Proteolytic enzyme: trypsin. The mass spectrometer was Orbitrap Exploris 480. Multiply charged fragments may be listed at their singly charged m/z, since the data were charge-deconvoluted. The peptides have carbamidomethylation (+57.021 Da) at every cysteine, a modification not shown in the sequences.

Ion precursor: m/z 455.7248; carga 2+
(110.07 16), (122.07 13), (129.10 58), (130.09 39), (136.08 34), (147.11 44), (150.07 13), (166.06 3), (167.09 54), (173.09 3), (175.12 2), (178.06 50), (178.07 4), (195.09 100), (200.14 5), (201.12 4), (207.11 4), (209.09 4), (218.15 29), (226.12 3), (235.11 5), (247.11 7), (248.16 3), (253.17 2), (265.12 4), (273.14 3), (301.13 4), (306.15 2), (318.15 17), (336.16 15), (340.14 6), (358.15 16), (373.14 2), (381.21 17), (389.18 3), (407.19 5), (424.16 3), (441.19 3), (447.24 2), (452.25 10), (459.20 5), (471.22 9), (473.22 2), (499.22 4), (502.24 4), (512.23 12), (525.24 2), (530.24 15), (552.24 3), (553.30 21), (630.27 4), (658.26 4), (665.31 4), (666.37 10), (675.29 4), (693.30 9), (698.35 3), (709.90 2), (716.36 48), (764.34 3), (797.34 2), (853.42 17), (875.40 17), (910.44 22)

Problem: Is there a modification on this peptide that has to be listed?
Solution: None.

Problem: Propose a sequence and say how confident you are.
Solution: GHYTAYAK
Chance of being right: 99%

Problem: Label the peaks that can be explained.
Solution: 110.07 is imm(H), 129.10 is y1-H2O, 130.09 is y1-NH3, 136.08 is imm(Y), 147.11 is y1, 167.09 is a2, 173.09 is internal TA, 195.09 is b2, 200.14 is y2-H2O, 201.12 is y2-NH3, 207.11 is internal AY-CO, 218.15 is y2, 235.11 is internal AY, 247.11 is internal YT-H2O, 265.12 is internal YT, 273.14 is internal HY-CO, 301.13 is internal HY, 306.15 is internal AYA, 318.15 is internal YTA-H2O, 336.16 is internal YTA, 340.14 is b3-H2O, 358.15 is b3, 381.21 is y3, 407.19 is internal TAYA, 441.19 is b4-H2O, 452.25 is y4, 459.20 is b4, 473.22 is internal HYTA, 499.22 is internal YTAY, 502.24 is a5, 512.23 is b5-H2O, 530.24 is b5, 553.30 is y5, 665.31 is a6, 675.29 is b6-H2O, 693.30 is b6, 698.35 is y6-H2O, 716.36 is y6, 764.34 is b7, 853.42 is y7

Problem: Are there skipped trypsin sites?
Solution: Count: 0.

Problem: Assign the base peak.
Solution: The peak at m/z 195.09 is b2: the first 2 residues (GH), charge 1+.

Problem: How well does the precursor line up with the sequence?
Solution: The computed m/z is 455.7245; the error is therefore +0.6 ppm.